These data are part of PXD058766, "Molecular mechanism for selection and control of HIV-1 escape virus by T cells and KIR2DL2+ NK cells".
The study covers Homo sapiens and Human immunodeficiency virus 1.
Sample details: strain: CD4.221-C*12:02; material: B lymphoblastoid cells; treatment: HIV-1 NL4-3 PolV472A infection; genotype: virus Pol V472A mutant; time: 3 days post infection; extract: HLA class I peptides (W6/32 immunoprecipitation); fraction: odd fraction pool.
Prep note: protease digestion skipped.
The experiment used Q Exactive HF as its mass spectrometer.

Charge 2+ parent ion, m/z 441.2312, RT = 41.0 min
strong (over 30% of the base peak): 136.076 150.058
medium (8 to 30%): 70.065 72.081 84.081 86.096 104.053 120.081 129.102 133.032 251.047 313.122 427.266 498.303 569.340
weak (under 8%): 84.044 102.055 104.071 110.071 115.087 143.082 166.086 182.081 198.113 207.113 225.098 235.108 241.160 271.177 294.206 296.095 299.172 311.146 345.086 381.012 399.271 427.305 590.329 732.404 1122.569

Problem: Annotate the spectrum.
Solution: 150.058 -> y1 +M, 313.122 -> y2 +Y, 143.082 -> b2 +AA, 271.177 -> b3 +K, 427.266 -> b5 +GV, 498.303 -> b6 +A, 569.340 -> b7 +A, 732.404 -> b8 +Y, 115.087 -> a2, 399.271 -> a5, 207.113 -> internal AY-CO, 235.108 -> internal AY, 299.172 -> internal GVAA, 72.081 -> immonium V, 84.081 -> immonium K-NH3, 104.053 -> immonium M, 136.076 -> immonium Y

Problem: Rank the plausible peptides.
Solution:
#1 AAKGVAAYM - near certain

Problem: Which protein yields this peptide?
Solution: DNA polymerase delta catalytic subunit (POLD1, P28340, Homo sapiens), residues 929 to 937.

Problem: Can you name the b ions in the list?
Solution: b2, b3, b5, b6, b7 and b8.

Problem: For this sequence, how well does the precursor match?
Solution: Referenced to the computed m/z of 441.2311, the error is +0.2 ppm.